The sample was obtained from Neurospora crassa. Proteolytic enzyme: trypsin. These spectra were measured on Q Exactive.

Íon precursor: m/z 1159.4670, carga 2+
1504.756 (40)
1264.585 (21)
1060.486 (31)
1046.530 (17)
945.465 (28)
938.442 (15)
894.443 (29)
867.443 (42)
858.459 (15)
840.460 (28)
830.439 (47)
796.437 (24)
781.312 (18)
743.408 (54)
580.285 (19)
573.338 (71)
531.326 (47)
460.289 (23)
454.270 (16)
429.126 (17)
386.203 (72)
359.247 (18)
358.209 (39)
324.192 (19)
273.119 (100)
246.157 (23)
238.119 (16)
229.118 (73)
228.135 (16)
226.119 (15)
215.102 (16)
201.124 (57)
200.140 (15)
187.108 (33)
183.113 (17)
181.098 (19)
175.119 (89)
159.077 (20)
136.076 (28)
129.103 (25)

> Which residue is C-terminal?
R, that is, arginine.

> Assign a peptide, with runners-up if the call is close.
EVIADS[Phospho]EDDGFDDSPDATLAR, 99%

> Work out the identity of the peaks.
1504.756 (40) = n/a
1264.585 (21) = y12
1060.486 (31) = y10
1046.530 (17) = n/a
945.465 (28) = y9
938.442 (15) = n/a
894.443 (29) = n/a
867.443 (42) = n/a
858.459 (15) = n/a
840.460 (28) = n/a
830.439 (47) = y8
796.437 (24) = n/a
781.312 (18) = n/a
743.408 (54) = y7
580.285 (19) = n/a
573.338 (71) = n/a
531.326 (47) = y5
460.289 (23) = y4
454.270 (16) = n/a
429.126 (17) = n/a
386.203 (72) = n/a
359.247 (18) = n/a
358.209 (39) = n/a
324.192 (19) = b3-H2O
273.119 (100) = n/a
246.157 (23) = y2
238.119 (16) = n/a
229.118 (73) = b2
228.135 (16) = n/a
226.119 (15) = n/a
215.102 (16) = n/a
201.124 (57) = a2
200.140 (15) = n/a
187.108 (33) = n/a
183.113 (17) = n/a
181.098 (19) = n/a
175.119 (89) = y1
159.077 (20) = n/a
136.076 (28) = n/a
129.103 (25) = n/a

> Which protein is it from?
DNA repair protein RAD16 (rad16, Q1K7P1), residues 189 to 209.

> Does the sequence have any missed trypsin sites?
Count: 0.

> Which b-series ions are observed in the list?
b2.

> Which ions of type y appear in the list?
y1, y2, y4, y5, y7, y8, y9, y10 and y12.